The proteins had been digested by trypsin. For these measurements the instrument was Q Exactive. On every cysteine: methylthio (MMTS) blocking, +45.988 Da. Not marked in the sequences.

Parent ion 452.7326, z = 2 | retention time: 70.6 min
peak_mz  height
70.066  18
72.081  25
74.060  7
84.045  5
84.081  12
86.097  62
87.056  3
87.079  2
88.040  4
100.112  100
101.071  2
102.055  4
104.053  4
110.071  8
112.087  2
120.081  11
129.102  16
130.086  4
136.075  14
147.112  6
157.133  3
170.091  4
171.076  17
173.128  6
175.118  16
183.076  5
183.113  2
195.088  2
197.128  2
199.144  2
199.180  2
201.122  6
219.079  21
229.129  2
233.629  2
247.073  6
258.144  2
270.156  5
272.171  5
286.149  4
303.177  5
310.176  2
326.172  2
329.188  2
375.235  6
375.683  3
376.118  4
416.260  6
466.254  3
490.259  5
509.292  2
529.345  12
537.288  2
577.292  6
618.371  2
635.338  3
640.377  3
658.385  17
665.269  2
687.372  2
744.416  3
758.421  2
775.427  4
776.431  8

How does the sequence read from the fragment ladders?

The neutral mass of the precursor (m/z 452.7326, 2+) is 903.451 Da.

Reading from the C-terminal end, the y series starts at water plus a proton (19.018):
y1 175.118: +156.100 = R
y2 303.177: +128.059 = Q
y3 416.260: +113.083 = L/I
y4 529.345: +113.085 = L/I
y5 658.385: +129.040 = E
Going from the last y ion to the whole peptide (MH+): 246.07 = possibly D + M (order not shown)

From the N-terminus, the b series, with one proton (1.007) as its origin:
b2 247.073: +246.066 = possibly C(+45.99) + P, or D + M (order not shown)
b3 376.118: +129.045 = E

That gives <246.066>ELLQR; these steps do not settle the rest. Read L as L or I.

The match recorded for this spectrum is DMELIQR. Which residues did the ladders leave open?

246.066: DM, 246.067 by calculation
Its calculated mass is 903.448 Da, and the precursor gives 903.451.

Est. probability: 99%
Fragment matches:
84.045  imm E-H2O
86.097  imm L/I
88.040  a1+
101.071  imm Q
102.055  imm E
104.053  imm M
112.087  imm R-NH3
175.118  y1+
219.079  a2+
247.073  b2+
286.149  y2-NH3+
303.177  y2+
376.118  b3+
416.260  y3+
529.345  y4+
640.377  y5-H2O+
658.385  y5+